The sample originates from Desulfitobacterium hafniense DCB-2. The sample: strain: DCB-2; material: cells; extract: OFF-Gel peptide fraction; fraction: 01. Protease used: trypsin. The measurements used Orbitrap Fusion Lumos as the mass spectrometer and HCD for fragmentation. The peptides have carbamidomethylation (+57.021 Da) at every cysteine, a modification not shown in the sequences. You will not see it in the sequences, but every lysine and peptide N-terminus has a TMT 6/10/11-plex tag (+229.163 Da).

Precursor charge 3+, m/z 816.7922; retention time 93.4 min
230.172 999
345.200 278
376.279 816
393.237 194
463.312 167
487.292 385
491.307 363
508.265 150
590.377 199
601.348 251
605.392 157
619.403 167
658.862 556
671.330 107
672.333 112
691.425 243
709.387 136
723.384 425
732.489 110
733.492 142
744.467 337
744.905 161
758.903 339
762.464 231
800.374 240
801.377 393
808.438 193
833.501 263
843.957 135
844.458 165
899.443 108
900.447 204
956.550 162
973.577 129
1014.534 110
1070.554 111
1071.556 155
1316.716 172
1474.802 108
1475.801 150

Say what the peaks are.
230.172  intact tag
376.279  y1+
658.862  b9++
723.384  b10++
487.292  b6++
491.307  y2+
758.903  b11++
744.467  b4-NH3+
833.501  y6+
601.348  b8++
691.425  y4+
762.464  y5+
590.377  y3+
393.237  b1+
808.438  b12++
1316.716  b9+
844.458  b13++ M+1
956.550  b6-NH3+
605.392  b3+
1475.801  y12+
843.957  b13++
973.577  b6+

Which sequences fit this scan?
YVIRPDLDDEAVAATVDK
Conf.: 0.99

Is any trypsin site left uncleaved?
No missed sites.

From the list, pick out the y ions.
y1, y2, y3, y4, y5, y6 and y12.

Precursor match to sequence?
The theoretical m/z is 816.7844, which gives an error of +9.6 ppm.

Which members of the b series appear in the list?
b1, b3, b6, b8, b9, b10, b11, b12 and b13.